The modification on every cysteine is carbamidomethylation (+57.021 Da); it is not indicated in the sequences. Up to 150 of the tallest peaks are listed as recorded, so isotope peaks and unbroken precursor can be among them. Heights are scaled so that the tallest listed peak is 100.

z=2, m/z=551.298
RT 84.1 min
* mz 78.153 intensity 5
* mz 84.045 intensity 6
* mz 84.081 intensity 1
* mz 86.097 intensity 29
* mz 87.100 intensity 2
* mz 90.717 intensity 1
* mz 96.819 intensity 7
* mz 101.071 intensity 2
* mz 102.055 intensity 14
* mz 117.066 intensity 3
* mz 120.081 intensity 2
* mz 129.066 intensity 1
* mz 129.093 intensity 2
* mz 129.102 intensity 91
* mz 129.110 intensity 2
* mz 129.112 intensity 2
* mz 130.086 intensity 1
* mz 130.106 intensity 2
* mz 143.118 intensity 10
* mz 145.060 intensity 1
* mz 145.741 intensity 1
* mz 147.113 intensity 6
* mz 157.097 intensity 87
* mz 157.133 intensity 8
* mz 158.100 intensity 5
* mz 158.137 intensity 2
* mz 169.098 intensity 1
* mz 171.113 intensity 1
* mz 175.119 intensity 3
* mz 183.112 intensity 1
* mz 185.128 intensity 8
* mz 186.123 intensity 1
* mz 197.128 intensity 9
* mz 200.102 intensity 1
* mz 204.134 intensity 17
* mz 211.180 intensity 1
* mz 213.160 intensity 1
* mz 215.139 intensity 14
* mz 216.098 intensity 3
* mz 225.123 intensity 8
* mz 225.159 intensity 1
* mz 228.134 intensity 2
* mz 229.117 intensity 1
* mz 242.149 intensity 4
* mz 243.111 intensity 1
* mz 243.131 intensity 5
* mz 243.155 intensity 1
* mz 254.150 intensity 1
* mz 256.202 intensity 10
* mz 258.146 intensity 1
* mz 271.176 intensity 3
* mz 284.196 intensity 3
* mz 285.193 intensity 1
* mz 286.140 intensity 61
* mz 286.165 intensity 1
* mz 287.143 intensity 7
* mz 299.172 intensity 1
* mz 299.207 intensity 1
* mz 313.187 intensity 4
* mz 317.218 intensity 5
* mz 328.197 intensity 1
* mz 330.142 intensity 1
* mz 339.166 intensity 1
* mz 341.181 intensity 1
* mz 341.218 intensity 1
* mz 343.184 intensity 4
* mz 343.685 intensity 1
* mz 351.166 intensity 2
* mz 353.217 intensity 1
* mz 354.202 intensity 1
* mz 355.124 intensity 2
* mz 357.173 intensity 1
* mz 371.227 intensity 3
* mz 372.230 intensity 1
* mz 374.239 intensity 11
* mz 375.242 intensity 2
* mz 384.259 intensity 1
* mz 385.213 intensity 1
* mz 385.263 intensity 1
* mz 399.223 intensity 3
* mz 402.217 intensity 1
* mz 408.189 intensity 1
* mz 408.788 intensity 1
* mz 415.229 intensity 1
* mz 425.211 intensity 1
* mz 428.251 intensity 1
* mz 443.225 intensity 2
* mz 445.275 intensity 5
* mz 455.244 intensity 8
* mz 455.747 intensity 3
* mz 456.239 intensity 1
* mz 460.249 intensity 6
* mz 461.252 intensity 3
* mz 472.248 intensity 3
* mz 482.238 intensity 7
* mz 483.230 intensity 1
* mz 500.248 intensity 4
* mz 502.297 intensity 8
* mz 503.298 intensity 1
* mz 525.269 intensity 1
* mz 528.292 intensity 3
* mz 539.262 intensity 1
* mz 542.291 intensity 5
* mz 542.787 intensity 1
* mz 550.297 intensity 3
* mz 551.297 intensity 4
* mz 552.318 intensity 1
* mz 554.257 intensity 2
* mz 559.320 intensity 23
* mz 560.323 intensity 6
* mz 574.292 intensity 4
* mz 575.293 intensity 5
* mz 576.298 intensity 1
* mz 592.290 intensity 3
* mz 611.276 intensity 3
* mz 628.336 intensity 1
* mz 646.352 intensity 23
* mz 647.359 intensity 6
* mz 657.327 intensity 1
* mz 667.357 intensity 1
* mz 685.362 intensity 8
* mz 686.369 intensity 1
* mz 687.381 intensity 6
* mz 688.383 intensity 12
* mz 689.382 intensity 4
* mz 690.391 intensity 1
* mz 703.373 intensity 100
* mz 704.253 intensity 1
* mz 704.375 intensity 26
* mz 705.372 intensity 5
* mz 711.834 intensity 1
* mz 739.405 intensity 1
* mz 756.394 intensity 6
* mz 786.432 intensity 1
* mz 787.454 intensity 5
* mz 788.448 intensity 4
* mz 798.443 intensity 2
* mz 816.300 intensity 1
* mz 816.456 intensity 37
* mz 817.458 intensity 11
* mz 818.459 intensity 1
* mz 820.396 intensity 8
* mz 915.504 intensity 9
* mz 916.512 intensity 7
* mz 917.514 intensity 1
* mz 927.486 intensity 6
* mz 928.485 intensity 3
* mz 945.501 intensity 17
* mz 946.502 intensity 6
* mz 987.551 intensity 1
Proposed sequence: GVELGSGGAGLGK
Reliability: confident
Other candidates: none
Theoretical neutral mass: 1100.5826 Da
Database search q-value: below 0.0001
Residues the ladder does not order: G1-V2
Fragment matches: 147.113 y1+, 204.134 y2+, 317.218 y3+, 374.239 y4+, 445.275 y5+, 502.297 y6+, 559.320 y7+, 646.352 y8+, 703.373 y9+, 816.456 y10+, 945.501 y11+, 157.097 b2+, 286.140 b3+, 399.223 b4+, 130.086 y1-NH3+, 186.123 y2-H2O+, 299.207 y3-H2O+, 428.251 y5-NH3+, 628.336 y8-H2O+, 685.362 y9-H2O+, 343.184 y9-H2O++, 798.443 y10-H2O+, 927.486 y11-H2O+, 525.269 b6-H2O+, 129.102 a2+, 258.146 a3+, 371.227 a4+, 542.291 precursor-H2O++, 551.297 precursor++, 101.071 int GA-CO, 117.066 int GS-CO, 129.066 int GA, 143.118 int LG-CO, 145.060 int GS, 171.113 int LG, 228.134 int GLG, 229.117 int VE, 243.111 int GGAG, 299.172 int GAGL, 84.045 imm. E-H2O, 84.081 imm. K-NH3, 86.097 imm. L/I, 102.055 imm. E, 87.100 imm. L/I isotope, 158.100 b2+ isotope, 287.143 b3+ isotope, 343.685 y9-H2O++ isotope, 372.230 a4+ isotope, 375.242 y4+ isotope, 503.298 y6+ isotope, 560.323 y7+ isotope, 647.359 y8+ isotope, 686.369 y9-H2O+ isotope, 704.375 y9+ isotope, 705.372 y9+ 2nd isotope, 817.458 y10+ isotope, 818.459 y10+ 2nd isotope, 928.485 y11-H2O+ isotope, 946.502 y11+ isotope
Probably co-isolated: LAGAVLNPSTR, charge 2, m/z 549.82; its peaks: 175.119 y1+, 185.128 b2+, 242.149 b3+, 313.187 b4+, 460.249 y4+, 574.292 y5+, 687.381 y6+

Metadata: Sample details: organism: Synechococcus; treatment: uninfected. The digestion used trypsin. Acquisition details: instrument Q Exactive, fragmentation HCD.